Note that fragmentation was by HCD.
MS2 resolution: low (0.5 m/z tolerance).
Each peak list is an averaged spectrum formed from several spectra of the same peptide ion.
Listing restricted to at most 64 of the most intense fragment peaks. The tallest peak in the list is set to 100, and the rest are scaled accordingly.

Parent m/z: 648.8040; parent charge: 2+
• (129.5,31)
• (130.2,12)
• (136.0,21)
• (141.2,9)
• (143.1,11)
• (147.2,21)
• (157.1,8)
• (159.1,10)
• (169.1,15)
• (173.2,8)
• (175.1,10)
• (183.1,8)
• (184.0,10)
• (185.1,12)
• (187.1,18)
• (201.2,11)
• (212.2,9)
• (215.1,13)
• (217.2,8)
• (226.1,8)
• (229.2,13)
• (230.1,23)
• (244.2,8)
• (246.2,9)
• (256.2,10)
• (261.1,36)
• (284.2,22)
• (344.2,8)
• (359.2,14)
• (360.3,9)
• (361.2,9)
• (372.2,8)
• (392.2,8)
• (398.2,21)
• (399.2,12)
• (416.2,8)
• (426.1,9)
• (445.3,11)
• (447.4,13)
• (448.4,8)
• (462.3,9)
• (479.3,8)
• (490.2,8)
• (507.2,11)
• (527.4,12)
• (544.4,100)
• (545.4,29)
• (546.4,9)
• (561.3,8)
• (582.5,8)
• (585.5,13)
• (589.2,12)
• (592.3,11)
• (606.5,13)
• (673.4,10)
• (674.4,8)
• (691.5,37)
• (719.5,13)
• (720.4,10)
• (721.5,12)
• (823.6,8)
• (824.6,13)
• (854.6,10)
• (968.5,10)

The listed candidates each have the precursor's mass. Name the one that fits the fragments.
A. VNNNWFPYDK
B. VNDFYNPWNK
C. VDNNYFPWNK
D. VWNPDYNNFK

C (VDNNYFPWNK). In terms of matched b and y ions, the counts are 1 for A, 5 for B, 9 for C and 1 for D.

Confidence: 99%
Peaks accounted for:
147.2 → y1
159.1 → immonium W
187.1 → a2
215.1 → b2
244.2 → y2-NH3
261.1 → y2
447.4 → y3
544.4 → y4
545.4 → y4 iso1
691.5 → y5
854.6 → y6
968.5 → y7